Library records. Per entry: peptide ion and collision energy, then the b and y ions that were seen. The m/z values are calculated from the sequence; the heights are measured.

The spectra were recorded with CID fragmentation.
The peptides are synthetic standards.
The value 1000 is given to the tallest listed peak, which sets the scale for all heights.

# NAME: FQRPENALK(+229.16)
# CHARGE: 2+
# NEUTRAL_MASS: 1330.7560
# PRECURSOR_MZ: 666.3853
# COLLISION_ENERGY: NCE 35
900.535: I = 1000 y6+
376.276: I = 320 y1+
432.235: I = 290 b3+
674.440: I = 250 y4+
560.397: I = 170 y3+
489.360: I = 160 y2+
956.495: I = 160 b8+
529.288: I = 140 b4+
276.134: I = 100 b2+
592.851: I = 60 y8++
772.374: I = 50 b6+
843.411: I = 50 b7+
450.771: I = 40 y6++
386.690: I = 30 b6++
803.482: I = 30 y5+
1056.636: I = 20 y7+
478.751: I = 10 b8++
$$$$

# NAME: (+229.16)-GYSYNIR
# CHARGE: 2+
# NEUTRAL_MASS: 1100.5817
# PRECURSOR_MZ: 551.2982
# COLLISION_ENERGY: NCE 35
814.393: I = 1000 b5+
815.405: I = 550 y6+
927.477: I = 400 b6+
537.287: I = 380 b3+
700.350: I = 330 b4+
175.119: I = 180 y1+
450.255: I = 140 b2+
652.341: I = 140 y5+
288.203: I = 70 y2+
287.192: I = 60 b1+
565.309: I = 60 y4+
402.246: I = 30 y3+
408.206: I = 20 y6++
$$$$

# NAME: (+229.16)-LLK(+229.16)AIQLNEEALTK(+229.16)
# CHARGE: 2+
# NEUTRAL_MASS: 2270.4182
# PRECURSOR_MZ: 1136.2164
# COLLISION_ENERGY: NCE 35
884.633: I = 1000 b4+
1458.837: I = 923 y11+
1610.988: I = 769 b10+
813.596: I = 692 b3+
965.093: I = 615 y13++
997.717: I = 615 b5+
1033.573: I = 615 y7+
661.445: I = 539 y4+
1274.715: I = 539 y9+
1387.799: I = 539 y10+
376.276: I = 461 y1+
841.516: I = 461 b11++
1238.860: I = 461 b7+
1682.025: I = 461 b11+
1795.109: I = 461 b12+
908.551: I = 385 y12++
1125.776: I = 385 b6+
1146.657: I = 385 y8+
477.323: I = 308 y2+
590.407: I = 308 y3+
805.998: I = 308 b10++
1352.903: I = 308 b8+
1481.946: I = 308 b9+
1896.157: I = 308 b13+
456.338: I = 231 b2+
790.487: I = 231 y5+
919.530: I = 231 y6+
741.476: I = 154 b9++
948.582: I = 154 b13++
1816.094: I = 154 y12+
1929.178: I = 154 y13+
619.934: I = 77 b7++
898.058: I = 77 b12++
$$$$

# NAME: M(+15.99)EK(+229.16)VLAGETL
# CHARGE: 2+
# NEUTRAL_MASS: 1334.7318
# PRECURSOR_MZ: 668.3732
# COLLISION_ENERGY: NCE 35
603.335: I = 1000 y6+
552.302: I = 560 b8++
917.533: I = 350 b6+
846.496: I = 270 b5+
733.412: I = 150 b4+
1103.597: I = 120 b8+
490.251: I = 90 y5+
634.343: I = 80 b3+
459.270: I = 60 b6++
974.554: I = 60 b7+
233.150: I = 50 y2+
487.781: I = 50 b7++
702.403: I = 40 y7+
419.214: I = 30 y4+
423.751: I = 30 b5++
530.334: I = 20 y8++
594.855: I = 20 y9++
1059.661: I = 20 y8+
$$$$

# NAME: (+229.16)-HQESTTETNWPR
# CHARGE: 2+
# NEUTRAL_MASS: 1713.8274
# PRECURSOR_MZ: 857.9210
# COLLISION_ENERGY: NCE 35
812.410: I = 1000 b5+
1091.512: I = 784 y9+
673.342: I = 765 y5+
624.330: I = 608 b3+
1348.613: I = 451 y11+
495.288: I = 392 b2+
1220.554: I = 392 y10+
1042.500: I = 353 b7+
1257.591: I = 314 b9+
367.229: I = 294 b1+
802.384: I = 294 y6+
1443.670: I = 216 b10+
913.458: I = 196 b6+
1004.480: I = 196 y8+
521.754: I = 157 b7++
272.172: I = 118 y2+
711.362: I = 118 b4+
903.432: I = 118 y7+
458.251: I = 78 y3+
629.299: I = 78 b9++
572.294: I = 59 y4+
722.339: I = 59 b10++
1540.723: I = 39 b11+
674.810: I = 20 y11++
$$$$

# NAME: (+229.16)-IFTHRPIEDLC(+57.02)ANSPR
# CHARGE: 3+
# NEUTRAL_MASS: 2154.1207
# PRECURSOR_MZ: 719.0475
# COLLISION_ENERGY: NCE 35
669.872: I = 1000 b9++
817.398: I = 530 y7+
906.944: I = 330 y15++
704.314: I = 220 y6+
1271.605: I = 220 y11+
442.769: I = 190 b5++
612.359: I = 150 b8++
898.969: I = 150 b13++
932.425: I = 120 y8+
591.370: I = 110 b3+
490.323: I = 100 b2+
991.012: I = 100 b15++
343.254: I = 90 b1+
833.410: I = 90 y14++
806.429: I = 80 b11++
942.485: I = 80 b14++
1061.468: I = 70 y9+
726.414: I = 60 b10++
728.429: I = 60 b4+
547.837: I = 50 b7++
782.886: I = 50 y13++
841.948: I = 50 b12++
544.284: I = 40 y5+
884.530: I = 40 b5+
473.247: I = 30 y4+
491.295: I = 30 b6++
587.780: I = 30 y10++
636.306: I = 30 y11++
981.583: I = 30 b6+
272.172: I = 20 y2+
359.204: I = 20 y3+
364.718: I = 10 b4++
1174.552: I = 10 y10+
$$$$

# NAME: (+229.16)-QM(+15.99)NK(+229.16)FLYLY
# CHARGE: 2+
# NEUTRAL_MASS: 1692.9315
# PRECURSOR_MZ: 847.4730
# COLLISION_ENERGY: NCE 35
700.394: I = 1000 b7++
756.936: I = 923 b8++
668.862: I = 846 y8++
619.307: I = 461 b3+
562.320: I = 154 b5++
538.323: I = 77 y6++
$$$$

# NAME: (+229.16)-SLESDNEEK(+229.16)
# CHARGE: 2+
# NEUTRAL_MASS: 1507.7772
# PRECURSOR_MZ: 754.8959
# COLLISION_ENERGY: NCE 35
559.329: I = 1000 b3+
950.463: I = 930 y6+
761.388: I = 910 b5+
505.318: I = 690 y2+
748.404: I = 610 y4+
376.276: I = 590 y1+
1004.473: I = 510 b7+
1133.516: I = 500 b8+
1079.505: I = 450 y7+
317.202: I = 320 b1+
430.286: I = 290 b2+
646.361: I = 280 b4+
1192.589: I = 270 y8+
863.431: I = 210 y5+
634.361: I = 180 y3+
875.431: I = 170 b6+
374.706: I = 40 y4++
540.256: I = 30 y7++
596.798: I = 20 y8++
$$$$

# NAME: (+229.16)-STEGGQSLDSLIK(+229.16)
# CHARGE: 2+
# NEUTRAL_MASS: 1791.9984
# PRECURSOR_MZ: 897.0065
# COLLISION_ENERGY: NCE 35
689.476: I = 1000 y4+
1104.537: I = 900 b9+
376.276: I = 310 y1+
1417.737: I = 260 b12+
1246.720: I = 230 y10+
547.292: I = 210 b3+
789.394: I = 170 b6+
489.360: I = 160 y2+
1304.653: I = 160 b11+
804.503: I = 150 y5+
1004.619: I = 150 y7+
876.426: I = 100 b7+
989.510: I = 80 b8+
1191.569: I = 80 b10+
917.587: I = 70 y6+
602.444: I = 60 y3+
604.314: I = 60 b4+
661.335: I = 60 b5+
1476.811: I = 60 y12+
317.202: I = 50 b1+
418.250: I = 50 b2+
1189.699: I = 50 y9+
1375.763: I = 50 y11+
1132.677: I = 30 y8+
$$$$

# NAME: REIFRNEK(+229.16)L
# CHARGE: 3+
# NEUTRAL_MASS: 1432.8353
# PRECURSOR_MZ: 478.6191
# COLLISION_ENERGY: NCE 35
639.374: I = 1000 y8++
574.853: I = 303 y7++
489.360: I = 250 y2+
408.727: I = 161 b6++
351.706: I = 143 b5++
732.445: I = 143 y4+
399.235: I = 125 b3+
546.303: I = 125 b4+
518.311: I = 107 y6++
618.402: I = 71 y3+
286.151: I = 54 b2+
444.777: I = 36 y5++
$$$$

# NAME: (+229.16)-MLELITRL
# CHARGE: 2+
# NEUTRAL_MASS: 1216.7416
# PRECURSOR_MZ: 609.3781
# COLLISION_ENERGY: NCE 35
543.831: I = 1000 b7++
716.421: I = 420 b4+
603.337: I = 410 b3+
829.505: I = 410 b5+
857.545: I = 290 y7+
615.419: I = 270 y5+
361.211: I = 200 b1+
502.335: I = 170 y4+
474.295: I = 160 b2+
744.461: I = 150 y6+
930.553: I = 130 b6+
372.734: I = 70 y6++
389.251: I = 50 y3+
288.203: I = 20 y2+
$$$$